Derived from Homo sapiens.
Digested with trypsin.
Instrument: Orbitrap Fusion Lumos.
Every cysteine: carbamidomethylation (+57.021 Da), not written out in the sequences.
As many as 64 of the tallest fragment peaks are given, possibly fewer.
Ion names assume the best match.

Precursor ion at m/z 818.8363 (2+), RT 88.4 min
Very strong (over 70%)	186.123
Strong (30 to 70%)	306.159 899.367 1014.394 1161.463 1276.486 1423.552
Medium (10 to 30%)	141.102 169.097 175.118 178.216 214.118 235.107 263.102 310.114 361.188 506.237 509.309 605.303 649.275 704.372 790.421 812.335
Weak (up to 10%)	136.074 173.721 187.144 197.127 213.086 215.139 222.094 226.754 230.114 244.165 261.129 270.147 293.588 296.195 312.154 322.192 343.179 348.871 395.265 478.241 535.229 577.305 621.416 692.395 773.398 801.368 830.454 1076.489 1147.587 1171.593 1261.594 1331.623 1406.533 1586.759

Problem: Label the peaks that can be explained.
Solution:
- 175.118: y1
- 306.159: y2
- 535.229: y4
- 649.275: y5
- 812.335: y6
- 899.367: y7
- 1014.394: y8
- 1161.463: y9
- 1276.486: y10
- 1423.552: y11
- 214.118: b2
- 361.188: b3
- 1406.533: y11-NH3
- 343.179: b3-H2O
- 186.123: a2
- 235.107: FD-CO internal
- 263.102: FD internal
- 136.074: imm Y

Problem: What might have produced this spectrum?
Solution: NVFDFDSYNNDMR
Confidence in the match: 0.99

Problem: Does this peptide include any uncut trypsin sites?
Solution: No missed sites.

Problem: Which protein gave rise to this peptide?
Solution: von Willebrand factor A domain-containing protein 8 (VWA8, A3KMH1), residues 1001 to 1013.

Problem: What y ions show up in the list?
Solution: y1, y2, y4, y5, y6, y7, y8, y9, y10 and y11.

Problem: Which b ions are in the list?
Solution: b2 and b3.